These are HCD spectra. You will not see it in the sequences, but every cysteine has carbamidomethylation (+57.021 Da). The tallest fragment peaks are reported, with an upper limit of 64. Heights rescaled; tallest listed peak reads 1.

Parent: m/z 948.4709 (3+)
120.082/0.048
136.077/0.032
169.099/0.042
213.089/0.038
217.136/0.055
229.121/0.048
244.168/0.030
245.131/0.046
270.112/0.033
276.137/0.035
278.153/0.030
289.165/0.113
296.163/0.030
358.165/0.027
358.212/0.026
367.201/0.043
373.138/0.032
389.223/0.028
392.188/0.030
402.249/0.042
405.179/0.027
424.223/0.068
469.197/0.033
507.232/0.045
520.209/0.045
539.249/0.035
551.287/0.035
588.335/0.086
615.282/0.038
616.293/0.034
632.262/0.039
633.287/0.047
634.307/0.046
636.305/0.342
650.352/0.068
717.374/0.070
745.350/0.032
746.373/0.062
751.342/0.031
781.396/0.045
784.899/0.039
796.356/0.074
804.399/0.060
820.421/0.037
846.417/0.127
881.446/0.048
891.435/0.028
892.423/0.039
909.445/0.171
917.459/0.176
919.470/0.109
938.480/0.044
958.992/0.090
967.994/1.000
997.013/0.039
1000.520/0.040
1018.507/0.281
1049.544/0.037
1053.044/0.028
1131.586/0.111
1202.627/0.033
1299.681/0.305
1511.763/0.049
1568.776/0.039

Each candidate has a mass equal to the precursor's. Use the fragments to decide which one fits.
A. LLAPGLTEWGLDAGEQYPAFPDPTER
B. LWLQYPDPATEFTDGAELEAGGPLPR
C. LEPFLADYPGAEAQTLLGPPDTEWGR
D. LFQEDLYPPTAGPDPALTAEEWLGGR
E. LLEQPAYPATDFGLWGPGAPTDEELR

Answer: D

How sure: 0.99
Annotated peaks: {"imm. F": 120.082, "imm. Y": 136.077, "internal-PA": 169.099, "internal-PD": 213.089, "internal-DL": 229.121, "internal-GPD": 270.112, "internal-FQ": 276.137, "internal-PPT-18": 278.153, "y3": 289.165, "internal-PPT": 296.163, "internal-EDL": 358.165, "internal-PPTA": 367.201, "internal-QED": 373.138, "b3": 389.223, "internal-DLY": 392.188, "y4": 402.249, "internal-FQE": 405.179, "internal-PPTAG": 424.223, "internal-FQED": 520.209, "internal-PTAGPD": 539.249, "y5": 588.335, "b5-18": 615.282, "b5": 633.287, "y12^2": 650.352, "y6": 717.374, "b6": 746.373, "y15^2": 784.899, "y16^2": 820.421, "y7": 846.417, "a7": 881.446, "b7-18": 891.435, "b7-17": 892.423, "b7": 909.445, "y8": 917.459, "y18^2": 919.470, "y19-18^2": 958.992, "y19^2": 967.994, "y9": 1018.507, "y10": 1131.586, "y11": 1202.627, "y12": 1299.681, "y14": 1511.763, "y15": 1568.776}